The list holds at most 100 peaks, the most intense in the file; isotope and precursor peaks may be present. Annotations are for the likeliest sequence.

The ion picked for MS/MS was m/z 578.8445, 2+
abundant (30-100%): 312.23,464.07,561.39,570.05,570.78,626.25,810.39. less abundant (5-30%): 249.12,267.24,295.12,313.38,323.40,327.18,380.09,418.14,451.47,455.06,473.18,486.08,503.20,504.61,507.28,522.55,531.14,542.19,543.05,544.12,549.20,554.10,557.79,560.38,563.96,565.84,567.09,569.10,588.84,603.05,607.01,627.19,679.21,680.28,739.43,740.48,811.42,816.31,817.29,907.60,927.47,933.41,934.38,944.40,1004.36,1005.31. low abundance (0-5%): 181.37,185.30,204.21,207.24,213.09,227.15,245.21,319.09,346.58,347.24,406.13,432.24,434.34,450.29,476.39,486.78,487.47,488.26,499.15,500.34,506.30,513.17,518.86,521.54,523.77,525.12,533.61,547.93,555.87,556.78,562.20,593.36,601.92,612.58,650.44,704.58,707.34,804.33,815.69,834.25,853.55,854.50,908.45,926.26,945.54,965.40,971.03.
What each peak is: 679.21 (y6); 816.31 (y7 +H); 944.40 (y8 +Q); 522.55 (y9^2 +V); 213.09 (b2 +LV); 834.25 (b7); 933.41 (b8 +V); 1004.36 (b9 +A); 927.47 (y8-NH3); 570.05 (precursor-H2O^2); 570.78 (precursor-NH3^2); 945.54 (y8+i); 1005.31 (b9+i)
Peptide call: LVQHDLQVAK(+6.02)
Certainty: 99%
Elemental formula: C45[13C]6H87N15O15; Monoisotopic mass: 1155.6707 Da; Error: +3.2 ppm; Species: Mus musculus

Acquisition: The sample was prepared from Mus musculus. Experimental condition: strain: TtT/GF; material: cultured cells; silac mix: vehicle (light) and SB431542 TGFβ receptor I inhibitor (heavy); fraction: fraction 15. The peptides come from proteins digested with trypsin. The mass spectrometer used for acquisition was LTQ Orbitrap. Fragment masses are of low resolution, good to about 0.5 m/z.